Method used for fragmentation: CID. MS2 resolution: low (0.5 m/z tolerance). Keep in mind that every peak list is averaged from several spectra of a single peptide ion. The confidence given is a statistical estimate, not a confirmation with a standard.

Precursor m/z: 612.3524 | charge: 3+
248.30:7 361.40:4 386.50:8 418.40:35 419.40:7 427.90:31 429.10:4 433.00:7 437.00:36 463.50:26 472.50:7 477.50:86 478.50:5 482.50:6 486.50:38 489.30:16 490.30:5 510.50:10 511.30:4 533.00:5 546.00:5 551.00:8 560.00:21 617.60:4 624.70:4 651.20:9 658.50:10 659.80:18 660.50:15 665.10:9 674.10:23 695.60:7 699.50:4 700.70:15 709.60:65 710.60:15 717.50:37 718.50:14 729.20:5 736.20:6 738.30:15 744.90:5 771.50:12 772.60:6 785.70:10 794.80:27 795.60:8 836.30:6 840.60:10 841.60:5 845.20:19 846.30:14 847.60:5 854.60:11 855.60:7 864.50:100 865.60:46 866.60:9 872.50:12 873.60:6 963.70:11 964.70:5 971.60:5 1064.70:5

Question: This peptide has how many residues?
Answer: It has 17 residues.

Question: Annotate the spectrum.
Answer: y2 (248.30), y3 (361.40), b7++ (386.50), y4 (418.40), y4 M+1 (419.40), b8-H2O++ (427.90), y8++ (433.00), b8++ (437.00), b9-H2O++ (477.50), y9++ (482.50), b9++ (486.50), y5 (489.30), y5 M+1 (490.30), y10++ (533.00), b10-H2O++ (551.00), b10++ (560.00), b11++ (617.60), b6 (658.50), b12-H2O++ (665.10), b12++ (674.10), y7-H2O (699.50), b13++ (709.60), y7 (717.50), y7 M+1 (718.50), b7 (771.50), b7 M+1 (772.60), b15-H2O++ (785.70), b15++ (794.80), b16++ (845.20), y8 (864.50), y8 M+1 (865.60), b8 (872.50), b8 M+1 (873.60), y9 (963.70), y9 M+1 (964.70), b9 (971.60), y10 (1064.70)

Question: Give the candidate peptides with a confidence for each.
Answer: SRVPAFLTVFDIAGLTK
Certainty: near certain, 99%